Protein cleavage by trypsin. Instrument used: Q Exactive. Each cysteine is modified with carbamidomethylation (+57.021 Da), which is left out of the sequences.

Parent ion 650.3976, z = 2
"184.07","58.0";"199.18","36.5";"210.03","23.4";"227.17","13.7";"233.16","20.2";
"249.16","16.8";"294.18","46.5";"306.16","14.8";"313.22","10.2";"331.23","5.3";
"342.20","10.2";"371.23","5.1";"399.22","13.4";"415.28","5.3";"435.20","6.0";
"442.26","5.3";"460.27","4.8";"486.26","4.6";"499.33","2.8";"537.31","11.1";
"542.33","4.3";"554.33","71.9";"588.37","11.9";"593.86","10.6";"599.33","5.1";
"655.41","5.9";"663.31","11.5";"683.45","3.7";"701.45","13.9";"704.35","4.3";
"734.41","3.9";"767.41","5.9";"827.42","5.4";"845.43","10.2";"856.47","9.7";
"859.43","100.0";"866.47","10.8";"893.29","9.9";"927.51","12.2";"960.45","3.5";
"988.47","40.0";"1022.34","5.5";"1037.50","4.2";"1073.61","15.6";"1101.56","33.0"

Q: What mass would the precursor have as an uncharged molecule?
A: That works out to 1298.781 Da: (m/z − 1.00728) × 2.

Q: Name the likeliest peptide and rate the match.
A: LLDEKIKELAK
ID confidence: 0.99

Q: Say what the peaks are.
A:
| m/z | ion |
|---|---|
| 331.23 | y3 |
| 460.27 | y4 |
| 588.37 | y5 |
| 701.45 | y6 |
| 415.28 | y7++ |
| 1073.61 | y9 |
| 537.31 | y9++ |
| 593.86 | y10++ |
| 227.17 | b2 |
| 342.20 | b3 |
| 599.33 | b5 |
| 313.22 | y3-H2O |
| 442.26 | y4-H2O |
| 683.45 | y6-H2O |
| 199.18 | a2 |
| 371.23 | internal-EKI |
| 486.26 | internal-LDEK |

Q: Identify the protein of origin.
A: Leucine-rich repeat-containing protein DDB_G0290503 isoform X1 (LOC106569441, A0ABM3CUI0), residues 833 to 843.